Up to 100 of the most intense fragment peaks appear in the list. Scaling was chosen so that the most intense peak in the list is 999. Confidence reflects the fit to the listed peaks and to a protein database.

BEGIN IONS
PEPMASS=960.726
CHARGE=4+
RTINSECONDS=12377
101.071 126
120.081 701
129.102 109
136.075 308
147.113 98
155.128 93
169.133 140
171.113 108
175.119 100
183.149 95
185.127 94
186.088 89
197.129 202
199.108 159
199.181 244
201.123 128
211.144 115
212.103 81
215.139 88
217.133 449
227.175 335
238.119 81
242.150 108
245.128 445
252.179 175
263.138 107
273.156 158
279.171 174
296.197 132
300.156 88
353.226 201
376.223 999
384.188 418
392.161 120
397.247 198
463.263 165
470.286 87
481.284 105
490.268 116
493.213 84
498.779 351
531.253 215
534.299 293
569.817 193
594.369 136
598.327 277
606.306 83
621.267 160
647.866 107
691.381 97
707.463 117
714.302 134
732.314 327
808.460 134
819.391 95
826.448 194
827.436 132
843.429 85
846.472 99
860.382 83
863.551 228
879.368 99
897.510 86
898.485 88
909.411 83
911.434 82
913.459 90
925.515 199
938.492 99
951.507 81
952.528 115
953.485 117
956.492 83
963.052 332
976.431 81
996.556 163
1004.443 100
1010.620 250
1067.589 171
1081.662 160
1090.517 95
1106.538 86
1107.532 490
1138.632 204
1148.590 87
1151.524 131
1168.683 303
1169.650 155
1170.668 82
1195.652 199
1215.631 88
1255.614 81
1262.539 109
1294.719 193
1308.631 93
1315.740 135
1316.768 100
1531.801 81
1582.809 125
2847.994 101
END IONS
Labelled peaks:
y2 279.171
y3 376.223
y4 490.268
y11 1107.532
b2 197.129
b3 296.197
b4 397.247
b8 826.448
b9 925.515
b10 996.556
b11 1067.589
b12 1138.632
b13 1195.652
b14 1294.719
b17 1582.809
y11-NH3 1090.517
a2 169.133
int(VAA) 242.150
int(PTGQ) 384.188
int(PFM[+15.9949]) 392.161
int(PFM[+15.9949]T) 493.213
int(PTGQF) 531.253
int(PFM[+15.9949]TGA) 621.267
immonium Q 101.071
immonium F 120.081
Assignment: PVVTPFGQVAAAGVSSNPFM[+15.9949]TGAPTGQFPTGSSSTNPFL [highly likely, 90%]
PTMs: oxidation on M20
Formula: C172H259N43O55S
Monoisotopic mass: 3838.8512 Da
Source protein: Arf-GAP domain and FG repeat-containing protein 1 (AGFG1, P52594)
Location: 524-562

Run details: The material is from Homo sapiens. Sample conditions: material: prostate tissue (FFPE radical prostatectomy); extract: whole cell protein extract, SAX fractionated; method: Super-SILAC spike-in reference, Q Exactive. Ions fragmented via HCD.